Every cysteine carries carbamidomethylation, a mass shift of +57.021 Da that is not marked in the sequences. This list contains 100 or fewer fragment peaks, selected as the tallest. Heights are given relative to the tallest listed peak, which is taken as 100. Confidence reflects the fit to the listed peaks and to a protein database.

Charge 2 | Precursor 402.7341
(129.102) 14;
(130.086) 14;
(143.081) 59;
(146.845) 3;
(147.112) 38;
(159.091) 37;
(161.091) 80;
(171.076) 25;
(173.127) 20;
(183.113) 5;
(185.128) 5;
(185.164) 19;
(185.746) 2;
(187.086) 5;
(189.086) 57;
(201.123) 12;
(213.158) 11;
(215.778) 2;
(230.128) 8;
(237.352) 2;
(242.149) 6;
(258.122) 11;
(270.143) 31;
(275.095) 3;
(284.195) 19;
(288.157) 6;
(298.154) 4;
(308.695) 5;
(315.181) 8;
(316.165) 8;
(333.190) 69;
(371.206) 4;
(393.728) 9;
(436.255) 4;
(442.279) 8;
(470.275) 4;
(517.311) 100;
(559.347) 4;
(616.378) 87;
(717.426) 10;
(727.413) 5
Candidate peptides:
1. STVIAWK [0.98]
Error: -0.6 ppm | Bond coverage: 5 of 6 | Precursor neutral mass: 803.454 Da
Matched peaks: 147.112 y1; 333.190 y2; 517.311 y4; 616.378 y5; 308.695 y5++; 717.426 y6; 189.086 b2; 288.157 b3; 129.102 y1-H2O; 130.086 y1-NH3; 315.181 y2-H2O; 316.165 y2-NH3; 171.076 b2-H2O; 270.143 b3-H2O; 161.091 a2; 393.728 p-H2O++; 173.127 internal TV-CO; 183.113 internal TV-H2O; 185.128 internal IA; 185.164 internal VI-CO; 201.123 internal TV; 213.158 internal VI; 230.128 internal AW-CO; 258.122 internal AW; 284.195 internal VIA; 371.206 internal IAW; 470.275 internal VIAW; 159.091 imm(W)

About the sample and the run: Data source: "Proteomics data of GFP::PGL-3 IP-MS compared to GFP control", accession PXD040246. In terms of species, the sample is from Caenorhabditis elegans. The sample: material: embryos; treatment: heat stress (26 °C); extract: GFP-Trap immunoprecipitation. Digestion enzyme: trypsin. How were the spectra acquired? On Orbitrap Exploris 480, using HCD.